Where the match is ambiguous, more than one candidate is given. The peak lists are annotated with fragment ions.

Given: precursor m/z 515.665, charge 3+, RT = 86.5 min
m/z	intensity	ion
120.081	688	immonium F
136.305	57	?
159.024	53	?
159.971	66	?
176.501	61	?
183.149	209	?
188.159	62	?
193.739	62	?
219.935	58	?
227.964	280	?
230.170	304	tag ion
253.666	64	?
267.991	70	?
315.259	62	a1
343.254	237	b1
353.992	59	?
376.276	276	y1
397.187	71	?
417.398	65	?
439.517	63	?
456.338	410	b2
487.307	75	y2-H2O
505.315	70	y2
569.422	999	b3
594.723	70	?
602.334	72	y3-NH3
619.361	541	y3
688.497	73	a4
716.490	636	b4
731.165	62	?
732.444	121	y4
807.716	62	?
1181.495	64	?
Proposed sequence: (tmt)-LILFPINEK(tmt)
Probability correct: 0.99
Molecular formula: C69[13C]8H127N13[15N]2O17; Theoretical neutral mass: 1543.9743 Da; Matched intensity: 75%; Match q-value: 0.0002; Taxon: Drosophila melanogaster; Precursor neutral mass: 1543.973 Da; Order not fixed by the main ion series: none

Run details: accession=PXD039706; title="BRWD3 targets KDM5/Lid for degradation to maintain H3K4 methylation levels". Source species: Drosophila melanogaster. Sample details: material: embryos; time: 18-24 h after egg laying; extract: anti-HA immunoprecipitation; mixed conditions: BRWD3-HA IP and Oregon-R control IP, 3 replicates each. The proteins were cleaved with trypsin. Instrument and fragmentation method: Orbitrap Fusion, HCD.